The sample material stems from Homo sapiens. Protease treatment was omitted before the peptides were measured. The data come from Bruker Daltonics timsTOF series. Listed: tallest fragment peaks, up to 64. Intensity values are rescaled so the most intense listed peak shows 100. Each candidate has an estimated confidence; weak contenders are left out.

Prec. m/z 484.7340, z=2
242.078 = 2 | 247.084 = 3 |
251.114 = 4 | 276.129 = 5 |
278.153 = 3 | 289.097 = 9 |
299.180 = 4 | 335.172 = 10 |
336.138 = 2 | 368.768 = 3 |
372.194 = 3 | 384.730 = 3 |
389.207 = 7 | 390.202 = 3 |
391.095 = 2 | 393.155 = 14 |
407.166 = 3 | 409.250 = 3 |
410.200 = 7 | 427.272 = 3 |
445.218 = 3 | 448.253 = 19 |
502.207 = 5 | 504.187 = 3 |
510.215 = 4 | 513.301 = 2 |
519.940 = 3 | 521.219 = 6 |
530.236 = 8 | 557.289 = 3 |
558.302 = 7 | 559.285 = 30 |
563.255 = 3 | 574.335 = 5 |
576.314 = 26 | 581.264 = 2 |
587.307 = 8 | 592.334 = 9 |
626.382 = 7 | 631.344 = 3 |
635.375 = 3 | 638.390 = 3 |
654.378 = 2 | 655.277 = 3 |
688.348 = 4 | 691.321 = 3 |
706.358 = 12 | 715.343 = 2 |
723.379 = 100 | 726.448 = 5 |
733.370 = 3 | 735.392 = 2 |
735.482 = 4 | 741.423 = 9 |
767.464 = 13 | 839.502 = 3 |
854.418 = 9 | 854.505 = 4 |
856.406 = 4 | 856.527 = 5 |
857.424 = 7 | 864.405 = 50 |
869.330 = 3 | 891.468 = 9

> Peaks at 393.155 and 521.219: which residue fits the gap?
Difference 128.064, in line with glutamine (Q) (residue mass 128.059).

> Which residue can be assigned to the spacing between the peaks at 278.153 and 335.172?
A gap of 57.019 fits glycine (G), residue mass 57.021.

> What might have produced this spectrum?
NMFQIGKM, 99%

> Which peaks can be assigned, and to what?
| m/z | ion |
|---|---|
| 276.13 | internal FQ |
| 278.15 | y2 |
| 335.17 | y3 |
| 393.16 | b3 |
| 407.17 | internal MFQ |
| 410.20 | b7++ |
| 448.25 | y4 |
| 504.19 | b4-NH3 |
| 521.22 | b4 |
| 559.29 | y5-NH3 |
| 576.31 | y5 |
| 691.32 | b6 |
| 706.36 | y6-NH3 |
| 723.38 | y6 |
| 854.42 | y7 |

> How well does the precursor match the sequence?
From the calculated m/z, 484.7382, an error of -8.8 ppm follows.

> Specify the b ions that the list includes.
b3, b4, b6 and b7.

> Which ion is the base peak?
The peak at m/z 723.379 comes from y6, that is, the last 6 residues (FQIGKM), charge 1+.